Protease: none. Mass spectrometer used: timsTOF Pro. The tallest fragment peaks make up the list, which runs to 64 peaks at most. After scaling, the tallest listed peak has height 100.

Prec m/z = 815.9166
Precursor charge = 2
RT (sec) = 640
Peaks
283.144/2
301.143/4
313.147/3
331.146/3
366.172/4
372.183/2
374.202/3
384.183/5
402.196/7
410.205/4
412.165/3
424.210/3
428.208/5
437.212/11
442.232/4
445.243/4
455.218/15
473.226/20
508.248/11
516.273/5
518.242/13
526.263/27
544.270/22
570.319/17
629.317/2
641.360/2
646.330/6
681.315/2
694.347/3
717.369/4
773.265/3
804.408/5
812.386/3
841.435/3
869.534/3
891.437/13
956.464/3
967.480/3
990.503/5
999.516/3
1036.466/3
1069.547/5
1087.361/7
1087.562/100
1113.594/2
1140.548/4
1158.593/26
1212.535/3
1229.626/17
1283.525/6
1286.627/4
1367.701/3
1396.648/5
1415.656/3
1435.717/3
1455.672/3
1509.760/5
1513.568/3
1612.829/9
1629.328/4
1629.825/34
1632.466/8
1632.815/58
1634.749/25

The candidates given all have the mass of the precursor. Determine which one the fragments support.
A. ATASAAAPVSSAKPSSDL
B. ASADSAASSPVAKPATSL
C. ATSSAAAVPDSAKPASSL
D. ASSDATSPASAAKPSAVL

A, which is ATASAAAPVSSAKPSSDL.

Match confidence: 0.99
Fragment annotation: 1087.562 y11, 526.263 b7-18, 1158.593 y12, 544.270 b7, 473.226 b6, 1229.626 y13, 570.319 internal PVSSAK, 455.218 b6-18, 891.437 y9, 518.242 y5, 437.212 y9-18^2, 402.196 b5, 646.330 y6, 990.503 y10, 384.183 b5-18, 804.408 y8, 1069.547 y11-18, 516.273 a7, 717.369 y7, 374.202 a5, 1367.701 b16-17, 313.147 b4-18, 694.347 y15^2, 967.480 b12-18, 629.317 y6-17, 1113.594 b13